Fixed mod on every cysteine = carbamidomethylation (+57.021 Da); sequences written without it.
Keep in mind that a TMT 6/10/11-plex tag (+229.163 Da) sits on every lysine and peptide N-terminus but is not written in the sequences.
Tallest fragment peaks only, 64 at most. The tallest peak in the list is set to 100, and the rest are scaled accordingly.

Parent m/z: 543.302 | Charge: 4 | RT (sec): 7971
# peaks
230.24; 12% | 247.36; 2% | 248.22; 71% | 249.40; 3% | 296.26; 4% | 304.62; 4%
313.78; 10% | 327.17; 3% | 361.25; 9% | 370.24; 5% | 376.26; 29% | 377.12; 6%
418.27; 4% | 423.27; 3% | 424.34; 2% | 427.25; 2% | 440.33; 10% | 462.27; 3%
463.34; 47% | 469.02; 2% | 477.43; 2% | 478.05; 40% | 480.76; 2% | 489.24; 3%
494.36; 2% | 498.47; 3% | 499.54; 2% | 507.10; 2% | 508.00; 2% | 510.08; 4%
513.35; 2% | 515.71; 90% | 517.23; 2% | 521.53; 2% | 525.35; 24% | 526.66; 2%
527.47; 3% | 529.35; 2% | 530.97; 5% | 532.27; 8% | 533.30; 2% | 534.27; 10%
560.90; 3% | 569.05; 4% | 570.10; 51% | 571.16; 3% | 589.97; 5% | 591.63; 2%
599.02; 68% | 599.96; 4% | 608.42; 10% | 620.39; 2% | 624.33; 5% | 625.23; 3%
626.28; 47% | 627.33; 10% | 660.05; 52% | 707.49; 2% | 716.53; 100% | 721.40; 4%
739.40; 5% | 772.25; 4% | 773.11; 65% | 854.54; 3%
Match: AHMGMFTELAILYSK (confidence 99%)
Mods: only the fixed ones
Chemical formula: C94[13C]8H162N20[15N]2O25S2
Calculated mass: 2169.1732 Da
Cleavages seen: 4 of 14
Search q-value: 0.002
Neutral mass: 2169.179 Da
Order not shown by the fragments: A1-A10, L12-Y13
Assigned peaks: 313.78 b4 2+ or y3 2+; 376.26 y1; 377.12 y1 M+1; 463.34 y2; 608.42 b4-H2O or y3-H2O; 626.28 b4 or y3; 660.05 b10 2+; 716.53 b11 2+; 721.40 y4-H2O; 739.40 y4; 773.11 y11 2+ or b12 2+; 854.54 b13 2+

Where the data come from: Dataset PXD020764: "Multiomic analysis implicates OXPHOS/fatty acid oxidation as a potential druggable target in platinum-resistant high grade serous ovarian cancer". Taxon: Homo sapiens. Sample conditions: material: cells; health: high grade serous ovarian cancer; extract: acetyl-lysine peptide enrichment (acetylome); multiplexed conditions: cell line pairs (platinum-sensitive and resistant), carboplatin 8 h, 24 h or vehicle, plus bridge channel. The digest was prepared with trypsin. Instrument = Orbitrap Fusion; fragmentation = CID. Fragment masses are of low resolution, good to about 0.5 m/z.